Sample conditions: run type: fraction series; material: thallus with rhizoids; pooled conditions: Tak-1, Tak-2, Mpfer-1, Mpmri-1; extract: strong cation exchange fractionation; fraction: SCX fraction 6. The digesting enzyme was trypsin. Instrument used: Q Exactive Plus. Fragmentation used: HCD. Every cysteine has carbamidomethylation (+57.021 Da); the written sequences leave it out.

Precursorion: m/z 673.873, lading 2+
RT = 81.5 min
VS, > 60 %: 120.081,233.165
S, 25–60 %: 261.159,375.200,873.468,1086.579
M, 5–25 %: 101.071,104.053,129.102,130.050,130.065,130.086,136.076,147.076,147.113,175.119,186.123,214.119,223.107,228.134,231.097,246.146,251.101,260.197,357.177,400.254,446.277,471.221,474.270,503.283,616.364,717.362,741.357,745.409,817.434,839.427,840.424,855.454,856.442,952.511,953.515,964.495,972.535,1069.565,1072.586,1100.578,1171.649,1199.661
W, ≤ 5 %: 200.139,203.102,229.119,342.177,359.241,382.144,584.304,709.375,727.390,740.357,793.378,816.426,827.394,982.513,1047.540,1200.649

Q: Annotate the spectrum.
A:
ion	m/z
y1 +K	147.113
y2 +L	260.197
y4 +QD	503.283
y5 +L	616.364
y6 +E	745.409
y7 +Q	873.468
y8 +V	972.535
y9 +N	1086.579
y10 +I	1199.661
b2 +FI	261.159
b3 +N	375.200
b4 +V	474.270
y1-H2O	129.102
y1-NH3	130.086
y7-H2O	855.454
y7-NH3	856.442
a2	233.165
a4	446.277
NV-CO internal	186.123
IN-CO internal	200.139
NV internal	214.119
IN internal	228.134
DL internal	229.119
NVQ internal	342.177
VQE internal	357.177
NVQE internal	471.221
immonium Q	101.071
immonium F	120.081

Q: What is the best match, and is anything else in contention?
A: FINVQELQDLK
Match probability: 0.90
Runners-up: -

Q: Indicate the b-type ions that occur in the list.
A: b2, b3 and b4.

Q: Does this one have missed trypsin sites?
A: No, none.